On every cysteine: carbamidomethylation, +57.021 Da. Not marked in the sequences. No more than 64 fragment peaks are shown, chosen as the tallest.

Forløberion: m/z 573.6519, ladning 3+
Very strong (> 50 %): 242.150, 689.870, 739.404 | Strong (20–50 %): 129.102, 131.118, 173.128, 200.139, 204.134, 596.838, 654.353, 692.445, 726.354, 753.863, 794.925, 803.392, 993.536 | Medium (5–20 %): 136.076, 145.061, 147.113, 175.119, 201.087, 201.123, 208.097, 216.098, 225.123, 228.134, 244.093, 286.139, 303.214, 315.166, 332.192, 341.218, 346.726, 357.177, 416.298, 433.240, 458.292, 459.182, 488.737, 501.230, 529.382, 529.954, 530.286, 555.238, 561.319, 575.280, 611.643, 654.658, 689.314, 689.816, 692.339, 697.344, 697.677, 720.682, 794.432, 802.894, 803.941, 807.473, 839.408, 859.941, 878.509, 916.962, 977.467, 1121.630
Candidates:
  LQVADAKDADYLIKR (0.99)
Modifications: none | Molecular formula: C76H127N21O24 | Monoisotopic mass: 1717.9363 Da | Explained intensity: 55% | Backbone bonds with an ion: 13 of 14 | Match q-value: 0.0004 | Species: Escherichia coli | Neutral mass: 1717.934 Da | Residues the ladder does not order: L1-Q2
Fragment matches: 136.08 (immonium Y); 175.12 (y1); 200.14 (y3-NH3++); 225.12 (b2-NH3); 228.13 (internal QV); 242.15 (b2); 286.14 (internal VAD); 303.21 (y2); 315.17 (internal DAK); 341.22 (b3); 346.73 (y5++); 357.18 (internal VADA); 416.30 (y3); 529.38 (y4); 561.32 (y9++); 596.84 (y10++); 654.35 (y11++); 689.87 (y12++); 692.45 (y5); 739.40 (y13++); 794.43 (y14-H2O++); 794.93 (y14-NH3++); 807.47 (y6); 878.51 (y7); 993.54 (y8); 1121.63 (y9)
Probable co-eluting peptide: ISGAENIVKNDATHFCVTQGK/4 at m/z 573.04, with 147.11 (y1); 201.12 (b2); 204.13 (y2); 332.19 (y3); 433.24 (y4); 692.34 (y6); 839.41 (y7)

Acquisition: The biological source of the sample is Escherichia coli. Digestion protease: trypsin. The instrument in this experiment was Orbitrap Fusion Lumos.